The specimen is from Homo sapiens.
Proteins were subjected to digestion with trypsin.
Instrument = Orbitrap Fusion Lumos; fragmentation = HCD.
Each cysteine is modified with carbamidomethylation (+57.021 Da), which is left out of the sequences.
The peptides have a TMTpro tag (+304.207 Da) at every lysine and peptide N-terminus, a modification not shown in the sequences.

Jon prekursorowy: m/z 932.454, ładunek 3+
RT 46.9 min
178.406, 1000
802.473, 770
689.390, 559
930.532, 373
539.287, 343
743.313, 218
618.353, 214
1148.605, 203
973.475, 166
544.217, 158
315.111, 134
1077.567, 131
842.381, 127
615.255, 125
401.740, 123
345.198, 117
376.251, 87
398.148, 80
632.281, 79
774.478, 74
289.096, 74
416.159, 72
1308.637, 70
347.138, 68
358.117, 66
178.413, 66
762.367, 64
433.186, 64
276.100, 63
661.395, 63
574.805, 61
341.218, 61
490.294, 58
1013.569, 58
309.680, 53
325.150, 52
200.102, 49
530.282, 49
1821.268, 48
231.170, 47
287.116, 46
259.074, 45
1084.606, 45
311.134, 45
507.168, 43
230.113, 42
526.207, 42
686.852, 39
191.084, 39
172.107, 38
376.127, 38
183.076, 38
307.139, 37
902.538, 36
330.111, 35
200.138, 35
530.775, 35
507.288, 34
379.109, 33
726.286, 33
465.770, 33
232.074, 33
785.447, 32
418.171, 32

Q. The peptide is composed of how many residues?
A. It has 23 residues.

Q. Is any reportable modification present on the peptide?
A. Yes, it has oxidation on M7.

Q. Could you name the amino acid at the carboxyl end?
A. The residue is leucine or isoleucine (L/I).

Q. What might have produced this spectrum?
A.
1) ANQAIQM(+15.99)ACQSLGEPGCTQAQVL - 99%

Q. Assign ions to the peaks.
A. 231.170 = y2, 315.111 = int PGC, 341.218 = y3-H2O, 347.138 = int QM(+15.99)A, 358.117 = int CQS-H2O, 376.127 = int CQS, 376.251 = b1, 379.109 = int M(+15.99)AC, 416.159 = int PGCT, 490.294 = b2, 507.168 = int QM(+15.99)AC, 544.217 = int PGCTQ, 615.255 = int PGCTQA, 618.353 = b3, 661.395 = a4, 689.390 = b4, 774.478 = a5, 785.447 = b5-NH3, 802.473 = b5, 902.538 = a6, 930.532 = b6, 973.475 = y9, 1013.569 = b7-CH4SO, 1077.567 = b7, 1084.606 = b8-CH4SO, 1148.605 = b8, 1308.637 = b9

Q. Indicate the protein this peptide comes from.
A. Talin-1 (TLN1, Q9Y490), residues 1470 to 1492.

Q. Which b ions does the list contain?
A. b1, b2, b3, b4, b5, b6, b7, b8 and b9.